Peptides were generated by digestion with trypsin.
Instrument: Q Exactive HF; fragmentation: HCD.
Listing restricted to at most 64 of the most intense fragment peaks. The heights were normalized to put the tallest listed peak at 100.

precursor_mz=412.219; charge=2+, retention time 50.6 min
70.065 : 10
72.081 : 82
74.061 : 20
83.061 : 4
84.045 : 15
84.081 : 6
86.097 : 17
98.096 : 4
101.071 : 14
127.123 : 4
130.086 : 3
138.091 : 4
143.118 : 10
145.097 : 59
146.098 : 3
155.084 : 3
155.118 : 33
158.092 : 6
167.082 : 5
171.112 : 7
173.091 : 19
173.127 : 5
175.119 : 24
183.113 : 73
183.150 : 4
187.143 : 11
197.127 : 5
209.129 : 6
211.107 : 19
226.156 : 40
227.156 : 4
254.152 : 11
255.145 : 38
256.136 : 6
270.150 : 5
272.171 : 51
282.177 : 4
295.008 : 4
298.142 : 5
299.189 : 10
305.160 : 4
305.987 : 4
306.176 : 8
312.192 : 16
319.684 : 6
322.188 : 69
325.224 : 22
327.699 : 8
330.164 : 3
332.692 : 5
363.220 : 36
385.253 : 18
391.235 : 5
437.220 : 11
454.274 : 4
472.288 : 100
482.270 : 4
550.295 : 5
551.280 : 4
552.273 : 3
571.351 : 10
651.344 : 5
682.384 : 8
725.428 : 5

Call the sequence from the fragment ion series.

Since the precursor at m/z 412.219 has charge 2+, its neutral mass is 822.423 Da.

Start at 19.018 (water plus a proton) and follow the y series from the C-terminus:
y1 175.119: +156.101 = R
y2 322.188: +147.069 = F
y3 437.220: +115.032 = D
y4 550.295: +113.075 = L/I
y5 651.344: +101.049 = T
Final y -> MH+: 172.09 = a gap that fits A + T (order open)

Together the steps give <gap 172.09>TLDFR, with each open stretch written as its mass. I and L are not distinguished.

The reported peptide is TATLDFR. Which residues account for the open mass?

TA weighs 172.085, for the gap of 172.09.
Total: 822.424 Da calculated, 822.423 Da from the precursor.

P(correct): 0.98
Peaks accounted for: {"y1": 175.119, "y2": 322.188, "y3": 437.220, "y4": 550.295, "y5": 651.344, "b2": 173.091, "y1-NH3": 158.092, "y2-NH3": 305.160, "b2-H2O": 155.084, "a1": 74.061, "a2": 145.097, "TLD internal": 330.164, "Imm-L/I": 86.097}